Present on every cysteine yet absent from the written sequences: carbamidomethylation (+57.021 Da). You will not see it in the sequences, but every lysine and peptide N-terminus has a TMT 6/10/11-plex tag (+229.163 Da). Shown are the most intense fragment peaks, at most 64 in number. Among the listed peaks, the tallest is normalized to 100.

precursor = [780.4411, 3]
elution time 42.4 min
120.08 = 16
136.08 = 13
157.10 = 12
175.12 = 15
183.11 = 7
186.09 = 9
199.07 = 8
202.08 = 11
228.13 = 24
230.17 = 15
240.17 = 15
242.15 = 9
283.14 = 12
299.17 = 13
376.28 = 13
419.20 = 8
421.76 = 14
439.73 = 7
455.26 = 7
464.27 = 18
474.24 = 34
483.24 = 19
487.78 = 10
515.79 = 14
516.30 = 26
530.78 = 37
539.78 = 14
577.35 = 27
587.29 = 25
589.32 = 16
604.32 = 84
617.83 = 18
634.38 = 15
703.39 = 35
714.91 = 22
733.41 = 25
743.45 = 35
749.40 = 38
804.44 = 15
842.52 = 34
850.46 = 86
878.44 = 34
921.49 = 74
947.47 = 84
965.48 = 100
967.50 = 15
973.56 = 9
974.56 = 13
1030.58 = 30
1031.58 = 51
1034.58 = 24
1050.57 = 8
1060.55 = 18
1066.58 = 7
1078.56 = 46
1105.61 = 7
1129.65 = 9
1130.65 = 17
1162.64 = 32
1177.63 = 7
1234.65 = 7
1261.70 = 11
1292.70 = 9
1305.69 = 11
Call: LGFEQYVTQVVIPMEK
Reliability: high, 90%
Modifications: only the fixed ones
Chemical formula: C103[13C]8H177N21[15N]2O29S
Backbone bonds with an ion: 4 of 15
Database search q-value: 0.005
Order not fixed by the main ion series: L1-Q5, Y6-V7, T8-I12, P13-E15
Fragment ions:
- 120.08: imm. F
- 136.08: imm. Y
- 230.17: intact tag
- 376.28: y1
- 733.41: y4
- 804.44: b5
- 1066.58: b7

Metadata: The sample is from Chryseobacterium sp. P567. The proteins had been digested by trypsin. Tandem mass spectra were obtained on Orbitrap Exploris 480 by means of HCD fragmentation.